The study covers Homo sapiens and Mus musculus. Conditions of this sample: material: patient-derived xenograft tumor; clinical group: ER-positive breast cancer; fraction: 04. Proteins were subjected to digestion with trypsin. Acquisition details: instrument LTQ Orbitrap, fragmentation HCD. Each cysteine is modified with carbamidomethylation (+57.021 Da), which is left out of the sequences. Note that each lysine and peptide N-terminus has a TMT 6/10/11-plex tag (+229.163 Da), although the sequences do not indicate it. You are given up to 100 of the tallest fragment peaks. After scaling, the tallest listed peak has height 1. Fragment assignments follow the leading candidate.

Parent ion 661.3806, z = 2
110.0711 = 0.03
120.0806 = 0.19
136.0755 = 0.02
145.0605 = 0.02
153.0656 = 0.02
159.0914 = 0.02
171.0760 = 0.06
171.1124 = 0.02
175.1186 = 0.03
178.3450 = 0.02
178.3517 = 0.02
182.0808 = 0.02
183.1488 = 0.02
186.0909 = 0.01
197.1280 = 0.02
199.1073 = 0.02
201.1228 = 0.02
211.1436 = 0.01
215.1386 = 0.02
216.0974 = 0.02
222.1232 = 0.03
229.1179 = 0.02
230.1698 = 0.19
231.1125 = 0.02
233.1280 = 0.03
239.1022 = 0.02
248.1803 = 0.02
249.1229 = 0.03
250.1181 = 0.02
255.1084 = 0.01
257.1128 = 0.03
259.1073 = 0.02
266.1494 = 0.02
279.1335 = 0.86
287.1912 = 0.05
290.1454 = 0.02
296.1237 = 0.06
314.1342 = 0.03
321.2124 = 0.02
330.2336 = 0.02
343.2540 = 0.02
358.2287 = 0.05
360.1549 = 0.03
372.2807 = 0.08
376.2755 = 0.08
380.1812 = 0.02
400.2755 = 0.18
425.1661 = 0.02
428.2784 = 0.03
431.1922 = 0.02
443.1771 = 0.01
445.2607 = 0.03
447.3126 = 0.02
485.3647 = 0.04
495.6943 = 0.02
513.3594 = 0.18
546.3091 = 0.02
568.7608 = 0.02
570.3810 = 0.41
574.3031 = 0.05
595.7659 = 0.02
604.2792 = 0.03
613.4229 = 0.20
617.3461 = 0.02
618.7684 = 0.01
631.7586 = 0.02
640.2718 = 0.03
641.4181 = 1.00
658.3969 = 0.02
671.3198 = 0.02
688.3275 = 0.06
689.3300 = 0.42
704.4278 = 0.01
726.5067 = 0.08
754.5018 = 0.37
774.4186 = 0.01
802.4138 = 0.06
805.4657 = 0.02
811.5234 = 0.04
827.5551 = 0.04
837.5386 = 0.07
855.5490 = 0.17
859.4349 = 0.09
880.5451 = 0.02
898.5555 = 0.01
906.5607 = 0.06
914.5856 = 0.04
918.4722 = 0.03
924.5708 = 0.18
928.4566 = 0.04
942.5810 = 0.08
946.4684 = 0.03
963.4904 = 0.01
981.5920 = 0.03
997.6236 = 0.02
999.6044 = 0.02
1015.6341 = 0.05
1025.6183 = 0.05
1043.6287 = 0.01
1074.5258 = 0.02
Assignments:
182.08 → y1 +Y
279.13 → y2 +P
380.18 → y3 +T
287.19 → b1 +G
400.28 → b2 +L
513.36 → b3 +L
570.38 → b4 +G
641.42 → b5 +A
754.50 → b6 +L
855.55 → b7 +T
942.58 → b8 +S
1043.63 → b9 +T
837.54 → b7-H2O
924.57 → b8-H2O
1025.62 → b9-H2O
372.28 → a2
485.36 → a3
613.42 → a5
726.51 → a6
827.56 → a7
914.59 → a8
1015.63 → a9
171.11 → int. LG
197.13 → int. LT-H2O
199.11 → int. TP
215.14 → int. LT
136.08 → immonium Y
230.17 → intact tag
Top hit: GLLGALTSTPY
Confidence: 99%
Runners-up: n/a
PTMs: only the fixed ones | Theoretical neutral mass: 1320.7492 Da | Bond coverage: 10 of 10 | Observed mass: 1320.747 Da | Residues the ladder does not order: none